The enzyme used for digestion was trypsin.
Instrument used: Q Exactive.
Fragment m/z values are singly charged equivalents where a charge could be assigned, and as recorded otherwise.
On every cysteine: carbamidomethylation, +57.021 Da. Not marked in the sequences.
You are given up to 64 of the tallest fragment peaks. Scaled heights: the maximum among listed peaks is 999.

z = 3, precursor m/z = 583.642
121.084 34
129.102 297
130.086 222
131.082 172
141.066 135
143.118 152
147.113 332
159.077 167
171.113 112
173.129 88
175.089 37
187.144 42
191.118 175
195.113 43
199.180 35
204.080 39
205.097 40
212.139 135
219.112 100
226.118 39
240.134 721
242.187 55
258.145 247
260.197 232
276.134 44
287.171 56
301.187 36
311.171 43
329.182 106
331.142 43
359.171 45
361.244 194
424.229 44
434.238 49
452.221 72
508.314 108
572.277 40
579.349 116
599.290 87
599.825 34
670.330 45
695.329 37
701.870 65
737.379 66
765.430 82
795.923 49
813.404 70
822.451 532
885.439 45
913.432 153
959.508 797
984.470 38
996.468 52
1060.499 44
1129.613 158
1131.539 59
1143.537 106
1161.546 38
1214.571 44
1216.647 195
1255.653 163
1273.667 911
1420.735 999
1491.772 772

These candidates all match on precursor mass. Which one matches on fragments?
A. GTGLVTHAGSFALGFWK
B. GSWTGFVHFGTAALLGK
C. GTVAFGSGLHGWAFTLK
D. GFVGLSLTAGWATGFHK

Select C (GTVAFGSGLHGWAFTLK).

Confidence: 0.99
Fragment matches: 1420.735 y13, 1273.667 y12, 959.508 y8, 1491.772 y14, 240.134 b3-H2O, 822.451 y7, 147.113 y1, 129.102 y1-H2O, 258.145 b3, 260.197 y2, 130.086 y1-NH3, 1216.647 y11, 361.244 y3, 191.118 int(AF-CO), 131.082 a2, 159.077 b2, 1255.653 y12-H2O, 1129.613 y10, 143.118 int(VA-CO), 141.066 b2-H2O, 579.349 y5, 171.113 int(VA), 508.314 y4, 329.182 b4, 219.112 int(AF), 765.430 y6, 737.379 y14-H2O++, 701.870 y13-H2O++, 242.187 y2-H2O, 795.923 y15++, 276.134 int(AFG), 311.171 b4-H2O, 205.097 int(FG), 301.187 a4, 599.825 y11-H2O++